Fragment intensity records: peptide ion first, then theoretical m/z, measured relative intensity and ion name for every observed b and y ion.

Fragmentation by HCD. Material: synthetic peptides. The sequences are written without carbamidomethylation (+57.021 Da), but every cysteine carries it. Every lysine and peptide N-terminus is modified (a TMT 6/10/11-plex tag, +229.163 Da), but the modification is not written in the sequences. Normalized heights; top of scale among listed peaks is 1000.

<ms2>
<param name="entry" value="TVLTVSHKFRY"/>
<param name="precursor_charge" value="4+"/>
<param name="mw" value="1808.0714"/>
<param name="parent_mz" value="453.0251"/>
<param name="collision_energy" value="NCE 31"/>
<mz_array>182.08 327.19 331.22 356.20 389.23 421.76 422.91 430.29 485.25 490.29 533.80 543.37 583.34 633.86 644.42 690.40 743.49 830.52 842.51 1066.60</mz_array>
<intensity_array>10 50 150 40 30 100 10 650 40 230 1000 410 490 640 310 60 30 30 10 20</intensity_array>
<assignment>"y1" "y5 3+" "b1" "y6 3+" "y7 3+" "y4 2+" "y8 3+" "b2" "y3" "y5 2+" "y6 2+" "b3" "y7 2+" "y8 2+" "b4" "y9 2+" "b5" "b6" "y4" "y6"</assignment>
</ms2>

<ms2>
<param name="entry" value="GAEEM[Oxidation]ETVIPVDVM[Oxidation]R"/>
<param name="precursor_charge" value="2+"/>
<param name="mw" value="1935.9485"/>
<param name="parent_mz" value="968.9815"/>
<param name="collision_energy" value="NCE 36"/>
<mz_array>175.12 287.19 322.15 358.23 421.22 487.27 536.25 616.31 732.37 763.35 845.45 892.39 944.52 993.44 1045.57 1092.51 1205.59</mz_array>
<intensity_array>1000 417 56 861 750 917 28 806 194 56 56 111 56 167 28 250 222</intensity_array>
<assignment>"y1" "b1" "y2" "b2" "y3" "b3" "y4" "b4" "y6" "b5" "y7" "b6" "y8" "b7" "y9" "b8" "b9"</assignment>
</ms2>

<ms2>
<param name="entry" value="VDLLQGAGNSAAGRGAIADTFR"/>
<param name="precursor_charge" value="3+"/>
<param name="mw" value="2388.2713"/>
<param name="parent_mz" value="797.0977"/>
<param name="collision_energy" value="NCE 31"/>
<mz_array>423.24 444.27 973.51 984.03 1031.03</mz_array>
<intensity_array>600 200 400 1000 200</intensity_array>
<assignment>"y3" "b2" "y20 2+" "b19 2+" "y21 2+"</assignment>
</ms2>

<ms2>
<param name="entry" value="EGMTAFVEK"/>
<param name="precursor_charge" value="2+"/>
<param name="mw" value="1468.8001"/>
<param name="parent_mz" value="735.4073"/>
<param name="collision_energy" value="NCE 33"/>
<mz_array>359.21 376.28 416.23 505.32 547.27 604.39 648.32 719.36 751.46 822.49 866.43 923.54 965.50 1054.58 1094.54 1111.60</mz_array>
<intensity_array>630 1000 290 600 370 390 430 610 540 380 620 480 440 90 550 580</intensity_array>
<assignment>"b1" "y1" "b2" "y2" "b3" "y3" "b4" "b5" "y4" "y5" "b6" "y6" "b7" "y7" "b8" "y8"</assignment>
</ms2>

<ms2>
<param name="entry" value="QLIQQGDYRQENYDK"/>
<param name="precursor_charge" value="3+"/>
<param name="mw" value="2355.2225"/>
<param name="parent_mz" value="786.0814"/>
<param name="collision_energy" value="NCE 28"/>
<mz_array>376.28 672.84 990.98 1012.56</mz_array>
<intensity_array>222 1000 111 222</intensity_array>
<assignment>"y1" "y8 2+" "b14 2+" "b7"</assignment>
</ms2>

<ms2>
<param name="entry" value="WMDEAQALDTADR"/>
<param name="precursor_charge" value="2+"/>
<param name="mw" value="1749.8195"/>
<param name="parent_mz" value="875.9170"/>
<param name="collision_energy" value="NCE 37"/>
<mz_array>175.12 290.15 361.18 416.25 462.23 547.29 577.26 662.32 690.34 761.38 791.36 862.40 889.44 960.47 990.46 1061.49 1089.52 1174.58 1204.54 1289.60 1335.58 1576.72</mz_array>
<intensity_array>840 40 60 360 1000 150 90 600 50 80 370 270 60 200 290 240 370 90 130 210 220 130</intensity_array>
<assignment>"y1" "y2" "y3" "b1" "y4" "b2" "y5" "b3" "y6" "y7" "b4" "b5" "y8" "y9" "b6" "b7" "y10" "b8" "y11" "b9" "y12" "b12"</assignment>
</ms2>

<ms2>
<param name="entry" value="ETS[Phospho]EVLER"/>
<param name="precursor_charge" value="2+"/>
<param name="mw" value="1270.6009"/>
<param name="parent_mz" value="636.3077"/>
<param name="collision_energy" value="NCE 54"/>
<mz_array>175.12 304.16 359.21 417.25 460.26 516.31 645.36</mz_array>
<intensity_array>1000 80 330 80 100 90 20</intensity_array>
<assignment>"y1" "y2" "b1" "y3" "b2" "y4" "y5"</assignment>
</ms2>

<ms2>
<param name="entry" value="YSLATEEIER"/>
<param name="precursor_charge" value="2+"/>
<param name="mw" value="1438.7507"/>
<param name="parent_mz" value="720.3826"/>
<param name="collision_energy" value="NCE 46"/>
<mz_array>175.12 304.16 393.23 417.25 480.27 546.29 593.35 664.39 675.33 765.43 776.38 847.42 894.48 960.50 1023.52 1047.53</mz_array>
<intensity_array>1000 120 340 170 550 90 480 440 50 210 40 40 170 30 50 60</intensity_array>
<assignment>"y1" "y2" "b1" "y3" "b2" "y4" "b3" "b4" "y5" "b5" "y6" "y7" "b6" "y8" "b7" "y9"</assignment>
</ms2>

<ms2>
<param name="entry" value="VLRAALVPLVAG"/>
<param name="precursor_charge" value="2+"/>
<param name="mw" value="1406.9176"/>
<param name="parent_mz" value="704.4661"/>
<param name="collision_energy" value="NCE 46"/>
<mz_array>147.08 246.14 329.24 427.29 442.32 476.83 525.36 581.90 598.42 669.46 740.50 853.58 952.65 1049.70 1162.79</mz_array>
<intensity_array>192 38 269 808 205 615 859 179 179 179 526 1000 731 51 141</intensity_array>
<assignment>"y2" "y3" "b1" "b6 2+" "b2" "b7 2+" "b8 2+" "b9 2+" "b3" "b4" "b5" "b6" "b7" "b8" "b9"</assignment>
</ms2>

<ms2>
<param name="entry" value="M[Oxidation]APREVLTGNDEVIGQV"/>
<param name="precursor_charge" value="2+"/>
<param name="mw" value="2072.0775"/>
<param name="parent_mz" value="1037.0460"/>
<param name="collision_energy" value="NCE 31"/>
<mz_array>246.14 303.17 377.21 416.25 448.24 515.32 572.32 644.36 657.86 701.40 715.37 779.89 829.42 830.44 885.97 914.48 929.51 978.51 1042.59 1143.64 1429.73 1558.77 1657.84</mz_array>
<intensity_array>178 178 100 133 78 33 11 22 33 11 422 1000 922 400 433 156 33 133 56 22 33 44 44</intensity_array>
<assignment>"y2" "y3" "b1" "y4" "b2" "y5" "b8 2+" "y6" "b10 2+" "b4" "b11 2+" "b12 2+" "b13 2+" "b5" "b14 2+" "b15 2+" "b6" "b16 2+" "b7" "b8" "b11" "b12" "b13"</assignment>
</ms2>

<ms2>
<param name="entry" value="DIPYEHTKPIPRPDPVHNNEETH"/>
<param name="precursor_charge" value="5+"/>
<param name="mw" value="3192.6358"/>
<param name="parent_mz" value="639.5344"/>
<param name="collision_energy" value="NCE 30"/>
<mz_array>156.08 257.12 345.20 386.17 440.68 458.28 481.61 490.22 492.75 513.96 515.21 538.74 543.28 551.65 555.33 584.62 629.25 636.04 706.73 718.40 721.91 737.39 739.08 743.30 772.10 783.08 817.79 826.09 826.97 847.44 855.80 876.43 880.35 912.79 984.50 1059.59 1076.48 1157.65</mz_array>
<intensity_array>520 180 120 50 130 290 130 10 100 10 30 100 60 40 20 10 70 30 1000 90 70 50 100 130 420 40 90 20 20 120 30 50 40 10 10 20 50 10</intensity_array>
<assignment>"y1" "y2" "b1" "y3" "y7 2+" "b2" "b8 3+" "y8 2+" "b6 2+" "b9 3+" "y4" "y9 2+" "b7 2+" "b10 3+" "b3" "y15 3+" "y5" "b12 3+" "b14 3+" "b4" "b8 2+" "y17 3+" "b15 3+" "y6" "b16 3+" "y18 3+" "b17 3+" "y19 3+" "b10 2+" "b5" "b18 3+" "y15 2+" "y7" "y21 3+" "b6" "b14 2+" "y9" "b16 2+"</assignment>
</ms2>

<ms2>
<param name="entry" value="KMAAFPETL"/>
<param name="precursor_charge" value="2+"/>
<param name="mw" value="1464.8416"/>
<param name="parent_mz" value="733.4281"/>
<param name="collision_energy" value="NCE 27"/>
<mz_array>132.10 233.15 362.19 430.78 459.24 504.31 552.84 587.43 606.31 617.36 667.88 718.47 789.51 860.54 1007.61 1233.71</mz_array>
<intensity_array>10 130 10 160 700 870 90 50 130 890 1000 30 60 190 600 50</intensity_array>
<assignment>"y1" "y2" "y3" "b4 2+" "y4" "b5 2+" "b6 2+" "b1" "y5" "b7 2+" "b8 2+" "b2" "b3" "b4" "b5" "b7"</assignment>
</ms2>

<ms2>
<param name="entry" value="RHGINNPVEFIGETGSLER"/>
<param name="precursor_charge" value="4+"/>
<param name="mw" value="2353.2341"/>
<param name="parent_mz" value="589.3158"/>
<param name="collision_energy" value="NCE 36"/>
<mz_array>175.12 304.16 331.68 340.20 386.27 404.24 417.25 461.26 504.28 509.79 559.33 561.30 623.85 662.35 697.38 753.92 774.39 782.43 791.39 807.48 831.41 846.95 848.41 921.52 961.49 1090.57 1108.56 1237.61 1246.69</mz_array>
<intensity_array>100 30 10 10 20 20 30 520 60 130 220 210 1000 200 430 40 10 70 70 20 50 30 430 30 40 10 20 30 20</intensity_array>
<assignment>"y1" "y2" "y6 2+" "b7 3+" "b1" "b5 2+" "y3" "b6 2+" "y4" "b7 2+" "b8 2+" "y5" "b9 2+" "y6" "b10 2+" "b11 2+" "y14 2+" "b12 2+" "y7" "b5" "y15 2+" "b13 2+" "y8" "b6" "y9" "b18 2+" "y10" "y11" "b9"</assignment>
</ms2>

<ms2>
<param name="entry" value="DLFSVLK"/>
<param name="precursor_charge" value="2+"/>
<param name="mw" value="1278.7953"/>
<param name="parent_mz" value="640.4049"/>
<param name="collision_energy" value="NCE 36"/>
<mz_array>345.20 376.28 458.28 489.36 588.43 605.35 675.46 692.38 791.45 822.53 904.53 935.61</mz_array>
<intensity_array>1000 710 470 430 160 280 250 220 150 130 60 60</intensity_array>
<assignment>"b1" "y1" "b2" "y2" "y3" "b3" "y4" "b4" "b5" "y5" "b6" "y6"</assignment>
</ms2>